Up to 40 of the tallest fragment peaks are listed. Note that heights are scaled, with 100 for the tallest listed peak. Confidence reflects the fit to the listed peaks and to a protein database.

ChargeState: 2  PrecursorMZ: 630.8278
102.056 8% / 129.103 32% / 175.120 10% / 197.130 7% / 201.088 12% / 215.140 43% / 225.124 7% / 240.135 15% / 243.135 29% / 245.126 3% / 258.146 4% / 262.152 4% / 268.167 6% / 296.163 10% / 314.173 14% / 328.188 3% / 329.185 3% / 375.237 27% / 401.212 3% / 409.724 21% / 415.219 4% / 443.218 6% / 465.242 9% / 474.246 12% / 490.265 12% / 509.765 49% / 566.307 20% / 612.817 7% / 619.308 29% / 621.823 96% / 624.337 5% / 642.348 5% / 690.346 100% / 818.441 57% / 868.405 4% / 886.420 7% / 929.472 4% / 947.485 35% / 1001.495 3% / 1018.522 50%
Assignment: ELAEKAEDLSR
Certainty: near certain
Mods: none
Formula: C52H89N15O21
Precursor mass error: +4.2 ppm
Intensity explained: 93%
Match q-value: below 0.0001
Protein: Ribonuclease Y (rny, A0A4P6HP30)
Position in protein: 124-134
Neutral mass: 1259.641 Da
Stretches of unproven order: none
Matched peaks:
ion	m/z
a1	102.06
y1	175.12
internal-AE	201.09
a2	215.14
b2-H2O	225.12
internal-EK-H2O	240.14
b2	243.14
y2-NH3	245.13
internal-EK	258.15
y2	262.15
b3-H2O	296.16
b3	314.17
internal-AEK	329.19
y3	375.24
y7-NH3++	401.21
y7++	409.72
a4	415.22
b4	443.22
y8-H2O++	465.24
y8++	474.25
y4	490.27
y9++	509.77
y10++	566.31
y5	619.31
precursor-H2O++	621.82
b6-H2O	624.34
b6	642.35
y6	690.35
y7	818.44
b8-H2O	868.41
b8	886.42
y8-H2O	929.47
y8	947.49
y9-NH3	1001.50
y9	1018.52

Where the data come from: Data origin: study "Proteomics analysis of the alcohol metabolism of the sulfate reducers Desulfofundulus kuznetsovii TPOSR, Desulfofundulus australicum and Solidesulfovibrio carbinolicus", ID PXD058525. The sample: material: cells; genotype: wild type; treatment: electron donor: ethanol; dose: 20 mM; medium: sulfate basal medium with cobalt and vitamin B12; time: mid-exponential phase. Digestion: trypsin. Instrument: Orbitrap Exploris 480 (fragmentation by HCD).